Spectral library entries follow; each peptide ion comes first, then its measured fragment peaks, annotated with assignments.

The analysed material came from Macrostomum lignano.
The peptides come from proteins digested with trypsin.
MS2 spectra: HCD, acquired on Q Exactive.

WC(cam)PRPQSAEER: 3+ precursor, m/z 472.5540
<peaks>
• 101.071 → 12 [imm Q]
• 102.055 → 9 [imm E]
• 110.072 → 12
• 112.087 → 7 [imm R-NH3]
• 113.071 → 5
• 115.021 → 7
• 115.087 → 6
• 116.071 → 5
• 120.081 → 8
• 129.102 → 50
• 130.065 → 10
• 130.086 → 5
• 131.082 → 6
• 131.118 → 27
• 132.081 → 8
• 132.102 → 8
• 133.043 → 8 [imm C(cam)]
• 136.076 → 19
• 141.102 → 6
• 143.118 → 13
• 147.113 → 9
• 148.076 → 7
• 158.092 → 11 [y1-NH3]
• 159.092 → 44 [imm W]
• 160.043 → 16
• 170.060 → 25
• 175.119 → 43 [y1]
• 176.020 → 8
• 178.053 → 100
• 187.086 → 5
• 193.097 → 20
• 195.113 → 6
• 197.128 → 5
• 200.139 → 9
• 202.126 → 6
• 204.113 → 6
• 210.025 → 16
• 214.155 → 10
• 215.139 → 5
• 225.123 → 13
• 231.650 → 12
• 240.134 → 5
• 242.150 → 20
• 244.064 → 6
• 244.165 → 11
• 247.090 → 5
• 254.161 → 7
• 262.057 → 8
• 288.203 → 12
• 302.095 → 6
• 304.161 → 17 [y2]
• 407.208 → 12
• 459.268 → 5
• 504.269 → 9
• 535.272 → 64 [y9^2]
• 575.304 → 7
• 615.288 → 24 [y10^2]
• 658.313 → 8
• 685.351 → 9
• 686.335 → 10
• 703.361 → 10
• 766.383 → 5
• 814.394 → 6
• 816.383 → 12 [y7]
</peaks>
Confidence in the match: 99%

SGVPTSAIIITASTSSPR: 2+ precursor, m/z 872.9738
<peaks>
• 101.071 → 6
• 120.081 → 5
• 129.102 → 4
• 130.065 → 4
• 136.075 → 4
• 145.061 → 5 [b2]
• 159.092 → 13
• 160.043 → 6
• 171.113 → 19 [PT-CO internal]
• 175.119 → 7 [y1]
• 176.020 → 6
• 178.053 → 25
• 181.097 → 13 [PT-H2O internal]
• 194.031 → 5
• 199.108 → 33 [PT internal]
• 210.025 → 21
• 216.134 → 5 [a3]
• 230.150 → 10
• 242.113 → 4
• 244.129 → 11 [b3]
• 250.118 → 5
• 255.144 → 6 [y2-NH3]
• 258.145 → 10
• 268.129 → 23 [PTS-H2O internal]
• 272.171 → 8 [y2]
• 286.139 → 12 [PTS internal]
• 303.166 → 4
• 329.181 → 6
• 339.166 → 22
• 357.176 → 55 [PTSA internal]
• 359.204 → 7 [y3]
• 373.207 → 4 [TSAI internal]
• 385.244 → 4 [SAII internal]
• 442.266 → 20
• 446.234 → 5 [y4]
• 452.250 → 9
• 470.261 → 46 [PTSAI internal]
• 483.219 → 5
• 547.282 → 9 [y5]
• 555.350 → 5
• 565.337 → 4
• 572.302 → 6 [a7]
• 582.289 → 6 [b7-H2O]
• 583.344 → 23 [PTSAII internal]
• 600.298 → 12 [b7]
• 614.314 → 4
• 634.315 → 22 [y6]
• 685.385 → 6 [a8]
• 695.370 → 4 [b8-H2O]
• 696.428 → 6
• 705.351 → 27 [y7]
• 713.382 → 8 [b8]
• 751.417 → 5 [y15^2]
• 806.399 → 70 [y8]
• 826.456 → 4
• 919.483 → 82 [y9]
• 1032.567 → 100 [y10]
• 1145.651 → 49 [y11]
• 1161.653 → 6
• 1216.687 → 24 [y12]
• 1303.719 → 27 [y13]
• 1404.770 → 12 [y14]
• 1414.761 → 5
• 1501.821 → 25 [y15]
</peaks>
Confidence in the match: 99%

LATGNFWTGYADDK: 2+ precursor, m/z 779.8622
<peaks>
• 101.071 → 4
• 110.072 → 9
• 111.044 → 13
• 117.091 → 5
• 120.081 → 13 [imm F]
• 125.060 → 8
• 129.055 → 5
• 129.102 → 17 [y1-H2O]
• 130.065 → 6
• 130.086 → 10 [y1-NH3]
• 131.070 → 10
• 131.082 → 4 [TG-CO internal]
• 133.086 → 100
• 136.076 → 10 [imm Y]
• 137.060 → 7
• 147.113 → 14 [y1]
• 155.070 → 28
• 157.134 → 46 [a2]
• 159.077 → 10 [TG internal]
• 159.092 → 6 [imm W]
• 160.043 → 5
• 172.071 → 4 [GN internal]
• 173.081 → 7
• 173.092 → 7 [AT internal]
• 175.097 → 6
• 176.020 → 5
• 177.112 → 22
• 178.053 → 18
• 183.113 → 5
• 185.128 → 36 [b2]
• 187.144 → 21
• 199.097 → 7
• 210.025 → 10
• 212.041 → 6
• 215.139 → 3
• 226.119 → 3
• 234.124 → 5
• 239.149 → 3
• 255.109 → 4 [TGN-H2O internal]
• 261.134 → 5
• 262.140 → 34 [y2]
• 273.119 → 16 [TGN internal]
• 286.176 → 6 [b3]
• 287.149 → 5
• 319.140 → 5 [GNF internal]
• 322.140 → 4 [TGY internal]
• 325.186 → 4 [b4-H2O]
• 377.166 → 14 [y3]
• 392.192 → 5
• 394.207 → 7
• 412.218 → 7
• 420.188 → 7 [TGNF internal]
• 422.202 → 4
• 440.214 → 12 [b5-NH3]
• 448.203 → 23 [y4]
• 611.266 → 9 [y5]
• 668.288 → 32 [y6]
• 769.336 → 36 [y7]
• 955.417 → 26 [y8]
• 1102.481 → 9 [y9]
• 1216.520 → 5 [y10]
• 1273.540 → 6 [y11]
</peaks>
Confidence in the match: 99%

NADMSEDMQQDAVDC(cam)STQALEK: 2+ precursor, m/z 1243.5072
<peaks>
• 104.053 → 13 [imm M]
• 129.103 → 13 [y1-H2O]
• 130.087 → 11 [y1-NH3]
• 147.113 → 20 [y1]
• 158.093 → 13 [a2]
• 169.061 → 15 [b2-NH3]
• 186.087 → 100 [b2]
• 209.724 → 9
• 217.082 → 6 [SE internal]
• 219.080 → 14 [MS internal]
• 240.134 → 7
• 247.075 → 12 [DM internal]
• 258.145 → 26 [y2-H2O]
• 260.107 → 6 [MQ internal]
• 276.156 → 29 [y2]
• 283.104 → 7 [b3-H2O]
• 284.088 → 9 [b3-NH3]
• 301.114 → 73 [b3]
• 332.109 → 22 [SED internal]
• 334.107 → 8 [DMS internal]
• 339.130 → 9
• 343.126 → 6
• 355.125 → 6
• 375.133 → 8 [DMQ internal]
• 389.240 → 36 [y3]
• 415.128 → 9 [b4-NH3]
• 426.162 → 7
• 432.155 → 24 [b4]
• 445.139 → 8
• 460.277 → 48 [y4]
• 463.150 → 16 [DMSE internal]
• 482.152 → 5
• 486.166 → 5
• 499.180 → 7
• 501.177 → 9 [b5-H2O]
• 502.159 → 6 [b5-NH3]
• 519.188 → 13 [b5]
• 571.309 → 8 [y5-NH3]
• 578.178 → 12
• 588.336 → 19 [y5]
• 591.210 → 6
• 630.219 → 10 [b6-H2O]
• 631.204 → 8 [b6-NH3]
• 648.230 → 9 [b6]
• 659.198 → 7
• 663.241 → 7
• 689.384 → 21 [y6]
• 728.220 → 6
• 745.245 → 9 [b7-H2O]
• 746.233 → 8 [b7-NH3]
• 763.256 → 24 [b7]
• 776.415 → 22 [y7]
• 894.294 → 7 [b8]
• 936.447 → 38 [y8]
• 1022.356 → 6 [b9]
• 1051.474 → 72 [y9]
• 1150.543 → 27 [y10]
• 1221.580 → 29 [y11]
• 1336.610 → 31 [y12]
• 1447.642 → 15 [y13-NH3]
• 1464.667 → 15 [y13]
• 1575.701 → 11 [y14-NH3]
• 1592.725 → 8 [y14]
• 1723.766 → 6 [y15]
</peaks>
Confidence in the match: 99%

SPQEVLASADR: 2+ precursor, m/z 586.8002
<peaks>
• 101.072 → 24 [imm Q]
• 110.072 → 5
• 115.087 → 5
• 120.081 → 6
• 120.314 → 3
• 129.103 → 24
• 131.118 → 51
• 136.076 → 13
• 147.113 → 6
• 155.081 → 5
• 157.097 → 19 [a2]
• 173.129 → 32
• 175.119 → 57 [y1]
• 182.082 → 3
• 185.092 → 14 [b2]
• 201.124 → 40
• 208.097 → 10
• 209.358 → 5
• 209.380 → 78
• 209.392 → 38
• 225.124 → 22
• 226.119 → 13
• 242.150 → 40
• 256.130 → 4
• 258.109 → 4
• 263.139 → 3
• 295.140 → 4 [b3-H2O]
• 313.187 → 4
• 314.207 → 25
• 355.162 → 5 [PQE internal]
• 357.179 → 3 [QEV internal]
• 358.210 → 3
• 385.201 → 4
• 394.207 → 13
• 401.286 → 5
• 442.194 → 11 [b4]
• 448.216 → 6 [y4]
• 467.649 → 3
• 519.252 → 23 [y5]
• 520.779 → 12
• 529.344 → 3
• 543.283 → 4 [y10^2]
• 616.378 → 9
• 632.337 → 30 [y6]
• 690.354 → 10
• 730.425 → 19
• 731.406 → 26 [y7]
• 787.407 → 62
• 841.450 → 4
• 858.442 → 11
• 859.464 → 25
• 860.452 → 29 [y8]
• 913.477 → 4
• 930.503 → 100
• 988.504 → 14 [y9]
• 1041.529 → 13
</peaks>
Confidence in the match: 99%

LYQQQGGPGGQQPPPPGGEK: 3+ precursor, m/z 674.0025
<peaks>
• 101.072 → 47 [imm Q]
• 102.055 → 10 [imm E]
• 110.072 → 16
• 120.081 → 9
• 126.055 → 10
• 129.066 → 13
• 129.102 → 22 [y1-H2O]
• 130.087 → 8 [y1-NH3]
• 136.076 → 28 [imm Y]
• 143.118 → 22
• 146.092 → 8
• 147.113 → 19 [y1]
• 155.082 → 10 [GP internal]
• 171.113 → 9
• 175.119 → 21
• 178.053 → 9
• 185.092 → 10
• 186.088 → 12 [QG internal]
• 195.113 → 8 [PP internal]
• 210.781 → 24
• 210.794 → 8
• 212.103 → 11 [GGP internal]
• 213.087 → 15
• 229.129 → 12 [QQ-CO internal]
• 239.114 → 10
• 240.098 → 18
• 244.166 → 21
• 249.160 → 23 [a2]
• 257.124 → 20 [QQ internal]
• 258.145 → 8 [y2-H2O]
• 269.107 → 18
• 277.155 → 9 [b2]
• 292.130 → 8 [YQ internal]
• 297.120 → 9
• 340.162 → 19 [QGGP internal]
• 341.145 → 14 [PGGE internal]
• 341.182 → 22 [y7^2]
• 389.709 → 32 [y8^2]
• 405.214 → 13 [b3]
• 432.221 → 10
• 437.179 → 8
• 454.205 → 12
• 456.209 → 11
• 468.221 → 13 [PGGQQ internal]
• 487.252 → 20 [y5]
• 500.247 → 10
• 533.273 → 9 [b4]
• 582.265 → 11
• 584.304 → 70 [y6]
• 588.277 → 38
• 604.268 → 12
• 629.290 → 8
• 650.314 → 10
• 661.331 → 8 [b5]
• 681.357 → 59 [y7]
• 719.296 → 11
• 757.349 → 9
• 775.381 → 9 [b7]
• 778.410 → 100 [y8]
• 847.352 → 15
• 889.443 → 10 [y9-NH3]
• 943.414 → 16
• 962.379 → 10
• 1078.498 → 20
</peaks>
Confidence in the match: 99%